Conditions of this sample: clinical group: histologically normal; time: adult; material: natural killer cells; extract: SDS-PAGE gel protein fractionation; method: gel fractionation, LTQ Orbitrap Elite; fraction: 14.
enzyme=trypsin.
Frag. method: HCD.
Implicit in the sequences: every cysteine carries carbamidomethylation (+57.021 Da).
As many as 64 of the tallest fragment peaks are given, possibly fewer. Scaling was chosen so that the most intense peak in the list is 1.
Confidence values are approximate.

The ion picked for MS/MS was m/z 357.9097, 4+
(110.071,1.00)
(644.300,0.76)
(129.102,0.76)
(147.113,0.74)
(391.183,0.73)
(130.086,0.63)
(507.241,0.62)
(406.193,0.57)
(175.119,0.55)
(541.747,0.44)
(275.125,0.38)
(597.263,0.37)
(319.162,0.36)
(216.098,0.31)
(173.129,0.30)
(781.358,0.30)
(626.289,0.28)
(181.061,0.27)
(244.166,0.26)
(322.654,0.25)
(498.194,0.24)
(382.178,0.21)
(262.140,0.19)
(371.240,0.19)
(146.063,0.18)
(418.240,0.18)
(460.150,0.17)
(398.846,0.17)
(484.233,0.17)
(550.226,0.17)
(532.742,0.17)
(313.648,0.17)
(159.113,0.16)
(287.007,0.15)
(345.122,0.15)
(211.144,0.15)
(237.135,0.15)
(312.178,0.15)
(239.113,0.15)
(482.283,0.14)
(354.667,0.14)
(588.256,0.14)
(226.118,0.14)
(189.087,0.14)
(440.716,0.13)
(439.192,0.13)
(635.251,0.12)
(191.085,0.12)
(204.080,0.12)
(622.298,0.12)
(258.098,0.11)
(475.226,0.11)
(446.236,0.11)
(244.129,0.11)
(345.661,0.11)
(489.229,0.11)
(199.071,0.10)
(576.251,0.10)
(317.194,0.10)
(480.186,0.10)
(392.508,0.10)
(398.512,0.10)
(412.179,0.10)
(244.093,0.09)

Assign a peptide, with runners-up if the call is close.
MSQDSVHHTSGDK 0.99

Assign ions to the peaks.
147.113 -> y1, 262.140 -> y2, 319.162 -> y3, 406.193 -> y4, 507.241 -> y5, 644.300 -> y6, 322.654 -> y6++, 781.358 -> y7, 391.183 -> y7++, 440.716 -> y8++, 484.233 -> y9++, 541.747 -> y10++, 129.102 -> y1-H2O, 130.086 -> y1-NH3, 244.129 -> y2-H2O, 489.229 -> y5-H2O, 626.289 -> y6-H2O, 313.648 -> y6-H2O++, 382.178 -> y7-H2O++, 475.226 -> y9-H2O++, 532.742 -> y10-H2O++, 597.263 -> y11-NH3++, 191.085 -> a2, 189.087 -> int(TS), 216.098 -> int(SQ), 237.135 -> int(VH), 239.113 -> int(HT), 244.093 -> int(QD), 275.125 -> int(HH), 439.192 -> int(DSVH), 110.071 -> H immonium

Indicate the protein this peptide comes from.
Src kinase-associated phosphoprotein 2 (SKAP2, O75563), residues 282 to 294.

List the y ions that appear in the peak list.
y1, y2, y3, y4, y5, y6, y7, y8, y9 and y10.

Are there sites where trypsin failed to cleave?
No site was missed.